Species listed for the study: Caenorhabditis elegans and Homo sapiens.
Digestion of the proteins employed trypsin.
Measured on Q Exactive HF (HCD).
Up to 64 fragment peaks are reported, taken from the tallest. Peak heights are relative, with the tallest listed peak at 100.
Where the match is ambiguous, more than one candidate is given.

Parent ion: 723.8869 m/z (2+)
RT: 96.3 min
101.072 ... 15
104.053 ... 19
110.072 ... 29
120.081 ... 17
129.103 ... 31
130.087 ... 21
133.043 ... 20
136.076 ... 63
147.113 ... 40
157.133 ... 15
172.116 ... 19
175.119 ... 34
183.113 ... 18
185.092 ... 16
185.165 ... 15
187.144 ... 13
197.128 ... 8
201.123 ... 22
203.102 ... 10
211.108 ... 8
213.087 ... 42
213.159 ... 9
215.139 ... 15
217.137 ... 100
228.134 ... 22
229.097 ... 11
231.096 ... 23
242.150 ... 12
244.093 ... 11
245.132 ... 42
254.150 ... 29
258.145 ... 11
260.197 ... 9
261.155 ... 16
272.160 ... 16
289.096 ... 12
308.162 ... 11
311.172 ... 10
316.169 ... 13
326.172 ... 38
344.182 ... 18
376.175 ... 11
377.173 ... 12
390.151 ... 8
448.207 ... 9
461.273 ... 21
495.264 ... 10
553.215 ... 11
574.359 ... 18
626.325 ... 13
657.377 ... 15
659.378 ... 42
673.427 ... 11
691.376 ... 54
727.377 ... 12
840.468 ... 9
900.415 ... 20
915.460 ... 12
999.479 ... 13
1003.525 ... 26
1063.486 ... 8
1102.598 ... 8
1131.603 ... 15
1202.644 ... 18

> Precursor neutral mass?
Multiplying (m/z − 1.00728) by 2 gives a neutral mass of 1445.759 Da.

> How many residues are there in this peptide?
13 residues in total.

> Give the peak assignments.
101.072 -> imm. Q, 104.053 -> imm. M, 129.103 -> y1-H2O, 130.087 -> y1-NH3, 147.113 -> y1, 217.137 -> a2, 245.132 -> b2, 254.150 -> LAS-H2O internal, 260.197 -> y2, 272.160 -> LAS internal, 316.169 -> b3, 461.273 -> y4, 574.359 -> y5, 673.427 -> y6, 1131.603 -> y10, 1202.644 -> y11

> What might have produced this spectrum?
1. MLASNEQVINSLK | 0.99

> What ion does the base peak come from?
The annotation at m/z 217.137 is a2, which stands for the first 2 residues (ML), charge 1+, minus CO.

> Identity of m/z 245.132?
Peak m/z 245.132 -> b2: the first 2 residues (ML), charge 1+.

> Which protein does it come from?
Isoform a of Allophagy receptor allo-1 (allo-1, Q9U389-2, Caenorhabditis elegans), residues 362 to 374.

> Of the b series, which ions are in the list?
b2 and b3.